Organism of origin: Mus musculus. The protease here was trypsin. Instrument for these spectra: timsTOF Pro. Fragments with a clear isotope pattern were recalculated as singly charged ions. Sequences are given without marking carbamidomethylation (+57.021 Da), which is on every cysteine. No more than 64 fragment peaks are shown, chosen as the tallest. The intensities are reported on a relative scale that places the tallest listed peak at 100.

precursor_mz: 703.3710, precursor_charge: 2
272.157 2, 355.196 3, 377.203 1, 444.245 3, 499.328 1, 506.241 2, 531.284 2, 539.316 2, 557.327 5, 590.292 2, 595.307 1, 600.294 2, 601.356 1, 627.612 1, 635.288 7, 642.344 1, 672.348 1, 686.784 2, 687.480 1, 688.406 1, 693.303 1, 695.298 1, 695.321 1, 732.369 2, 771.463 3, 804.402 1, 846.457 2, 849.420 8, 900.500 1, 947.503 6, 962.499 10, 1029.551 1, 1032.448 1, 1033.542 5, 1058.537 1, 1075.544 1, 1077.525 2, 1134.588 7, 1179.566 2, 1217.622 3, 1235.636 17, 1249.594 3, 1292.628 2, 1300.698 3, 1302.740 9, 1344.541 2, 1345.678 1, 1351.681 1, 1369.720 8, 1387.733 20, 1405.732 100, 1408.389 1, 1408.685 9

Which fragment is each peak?
272.16 -> b3, 355.20 -> b4-H2O, 377.20 -> y3, 444.25 -> b5, 506.24 -> y4, 539.32 -> b6-H2O, 557.33 -> b6, 635.29 -> y5, 771.46 -> b7, 849.42 -> y6, 900.50 -> b8, 962.50 -> y7, 1029.55 -> b9, 1033.54 -> y8, 1134.59 -> y9, 1217.62 -> y10-H2O, 1235.64 -> y10, 1405.73 -> prec

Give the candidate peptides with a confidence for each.
AVTTALK[hydroxyisobutyryl]EETEK
Certainty: 90%
Could also be: none close

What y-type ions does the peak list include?
y3, y4, y5, y6, y7, y8, y9 and y10.

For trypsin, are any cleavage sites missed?
Count: 0.

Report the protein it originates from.
Dystonin (Dst, Q91ZU6), residues 3680 to 3691.

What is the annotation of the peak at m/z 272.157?
You are looking at b3 at m/z 272.157, which corresponds to the first 3 residues (AVT), charge 1+.